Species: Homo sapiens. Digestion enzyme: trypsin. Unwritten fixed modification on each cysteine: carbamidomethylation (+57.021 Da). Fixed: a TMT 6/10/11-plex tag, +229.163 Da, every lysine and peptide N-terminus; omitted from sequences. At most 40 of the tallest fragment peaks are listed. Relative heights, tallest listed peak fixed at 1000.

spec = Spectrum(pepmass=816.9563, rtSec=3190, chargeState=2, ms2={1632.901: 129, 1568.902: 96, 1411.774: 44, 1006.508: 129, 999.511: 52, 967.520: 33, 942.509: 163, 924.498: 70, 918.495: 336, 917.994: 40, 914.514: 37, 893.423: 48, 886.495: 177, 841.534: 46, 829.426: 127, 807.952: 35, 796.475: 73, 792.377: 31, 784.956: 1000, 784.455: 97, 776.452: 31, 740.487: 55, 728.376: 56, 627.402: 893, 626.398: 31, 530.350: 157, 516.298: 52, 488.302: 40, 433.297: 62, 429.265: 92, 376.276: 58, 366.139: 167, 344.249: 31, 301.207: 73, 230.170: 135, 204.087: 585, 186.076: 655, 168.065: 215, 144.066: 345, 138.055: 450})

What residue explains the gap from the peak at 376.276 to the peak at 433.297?
Measured gap 57.021 versus residue mass 57.021: a match to glycine (G).

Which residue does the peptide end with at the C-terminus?
K, that is, lysine.

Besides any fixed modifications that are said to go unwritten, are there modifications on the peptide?
Yes, it carries oxidation on M4.

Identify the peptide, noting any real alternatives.
1. AQSM[Oxidation]ETLPPGK (confidence 99%)

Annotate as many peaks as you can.
376.276 y1; 433.297 y2; 530.350 y3; 627.402 y4; 740.487 y5; 841.534 y6; 301.207 b1; 429.265 b2; 516.298 b3; 792.377 b5; 893.423 b6; 1006.508 b7; 728.376 b5-CH4SO; 829.426 b6-CH4SO; 942.509 b7-CH4SO; 488.302 a3; 784.956 parent-CH4SO++; 807.952 parent-H2O++; 1632.901 parent; 230.170 tag ion

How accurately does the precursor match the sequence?
The theoretical m/z is 816.9552, which gives an error of +1.4 ppm.

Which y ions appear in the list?
y1, y2, y3, y4, y5 and y6.